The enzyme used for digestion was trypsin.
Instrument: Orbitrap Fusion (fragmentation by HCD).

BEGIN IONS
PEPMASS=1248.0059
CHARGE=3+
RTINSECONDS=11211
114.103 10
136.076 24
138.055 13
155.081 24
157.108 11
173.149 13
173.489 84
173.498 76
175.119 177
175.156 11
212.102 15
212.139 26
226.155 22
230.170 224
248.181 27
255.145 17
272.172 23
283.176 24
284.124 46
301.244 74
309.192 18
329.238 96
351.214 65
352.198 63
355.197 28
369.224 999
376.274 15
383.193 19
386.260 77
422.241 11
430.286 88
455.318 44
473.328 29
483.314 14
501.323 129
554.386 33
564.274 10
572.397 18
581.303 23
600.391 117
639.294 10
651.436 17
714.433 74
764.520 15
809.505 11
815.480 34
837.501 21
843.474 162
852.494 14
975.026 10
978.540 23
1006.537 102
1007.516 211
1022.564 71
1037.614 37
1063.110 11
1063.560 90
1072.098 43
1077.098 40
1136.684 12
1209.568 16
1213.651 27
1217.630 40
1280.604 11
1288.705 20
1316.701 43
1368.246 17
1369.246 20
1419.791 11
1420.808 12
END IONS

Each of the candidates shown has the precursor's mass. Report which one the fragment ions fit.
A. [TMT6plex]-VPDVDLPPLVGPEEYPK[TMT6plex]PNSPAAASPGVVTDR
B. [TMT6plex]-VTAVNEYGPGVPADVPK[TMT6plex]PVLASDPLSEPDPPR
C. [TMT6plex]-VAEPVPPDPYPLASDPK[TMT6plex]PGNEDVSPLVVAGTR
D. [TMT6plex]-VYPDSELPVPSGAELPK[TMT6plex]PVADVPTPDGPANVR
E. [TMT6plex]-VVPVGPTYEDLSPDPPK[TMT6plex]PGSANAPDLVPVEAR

Answer B: [TMT6plex]-VTAVNEYGPGVPADVPK[TMT6plex]PVLASDPLSEPDPPR. Count the b and y ions that match: 2 for A, 22 for B, 2 for C, 2 for D and 3 for E.

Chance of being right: 99%
Fragment annotation:
136.08	Y immonium
155.08	int GP
157.11	y1-H2O
175.12	y1
212.10	int GPG
230.17	intact tag
255.15	y2-NH3
272.17	y2
284.12	int PAD
301.24	a1
329.24	b1
351.21	y3-H2O
352.20	y3-NH3
369.22	y3
383.19	int VPAD
422.24	int PGVPA
430.29	b2
455.32	int PK[TMT6plex]
473.33	a3
483.31	b3-H2O
501.32	b3
554.39	int VPK[TMT6plex]
564.27	y5-NH3
572.40	a4
581.30	y5
600.39	b4
639.29	int PLSEPD
651.44	int VPK[TMT6plex]P
714.43	b5
764.52	int PK[TMT6plex]PVL
815.48	a6
837.50	int PADVPK[TMT6plex]
843.47	b6
978.54	a7
1006.54	b7
1007.52	y9
1022.56	y17^2+
1063.56	b8
1072.10	y18^2+
1077.10	b17^2+
1209.57	y11
1213.65	y21^2+
1217.63	b10
1280.60	y12
1288.71	a11
1316.70	b11
1368.25	b23^2+